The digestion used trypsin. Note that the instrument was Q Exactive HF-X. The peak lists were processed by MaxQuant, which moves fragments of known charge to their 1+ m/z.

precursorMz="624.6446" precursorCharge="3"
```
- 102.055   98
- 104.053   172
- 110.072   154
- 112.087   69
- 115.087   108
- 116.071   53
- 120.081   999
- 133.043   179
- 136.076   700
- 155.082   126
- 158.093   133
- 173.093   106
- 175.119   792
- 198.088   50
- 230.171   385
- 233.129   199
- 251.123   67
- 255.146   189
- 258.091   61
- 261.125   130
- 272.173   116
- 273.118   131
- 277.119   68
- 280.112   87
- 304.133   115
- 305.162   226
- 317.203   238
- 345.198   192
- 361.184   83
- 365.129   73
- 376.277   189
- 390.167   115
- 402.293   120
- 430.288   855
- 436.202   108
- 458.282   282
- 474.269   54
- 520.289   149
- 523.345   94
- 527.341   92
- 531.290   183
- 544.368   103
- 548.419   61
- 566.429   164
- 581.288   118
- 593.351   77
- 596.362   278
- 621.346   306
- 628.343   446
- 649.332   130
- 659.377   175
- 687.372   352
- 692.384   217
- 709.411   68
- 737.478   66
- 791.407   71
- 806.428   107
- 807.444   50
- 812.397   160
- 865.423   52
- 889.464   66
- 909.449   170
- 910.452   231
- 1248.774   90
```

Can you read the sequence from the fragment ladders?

For the precursor at m/z 624.6446 in charge state 3+, the neutral mass is 1870.912 Da.

y ions read from the C-terminal end; the starting point is water plus a proton (19.018):
y1 175.119: +156.101 = R
y2 272.173: +97.054 = P
y4 520.289: +248.116 = a gap, perhaps F + T
y5 649.332: +129.043 = E
y6 812.397: +163.065 = Y
y7 909.449: +97.052 = P
From the final y ion to the whole peptide (MH+): 962.47 = an open gap

The b series is read from the N-terminus and starts from a proton (1.007):
b1 317.203: +316.196 = S with the terminal +229.16
b2 430.288: +113.085 = L/I
b3 527.341: +97.053 = P
b4 687.372: +160.031 = C(+57.02)

Given the precursor mass, the b ion at 687.372 and the y ion at 909.449 break bonds that are 276.11 apart: a gap, perhaps E + F

Reading, N- to C-terminus: [TMT6plex]-SLPC[Carbamidomethyl][276.11 Da]PYE[248.116 Da]PR (unresolved stretches are given as masses). Each L may be isoleucine.

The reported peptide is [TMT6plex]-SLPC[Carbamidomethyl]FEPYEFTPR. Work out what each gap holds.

FE accounts for the 276.11 gap (calc. 276.111).
FT accounts for the 248.116 gap (calc. 248.116).
Peptide mass: 1870.913 Da (calculated).

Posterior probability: 0.99
Explained peaks:
mz,ion
175.119,y1
272.173,y2
520.289,y4
649.332,y5
812.397,y6
909.449,y7
317.203,b1
430.288,b2
527.341,b3
687.372,b4
158.093,y1-NH3
255.146,y2-NH3
402.293,a2
659.377,a4
233.129,internal-PY-CO
258.091,internal-PC[Carbamidomethyl]
261.125,internal-PY
277.119,internal-FE
390.167,internal-EPY
102.055,immonium E
112.087,immonium R-NH3
120.081,immonium F
133.043,immonium C(cam)
136.076,immonium Y
230.171,intact tag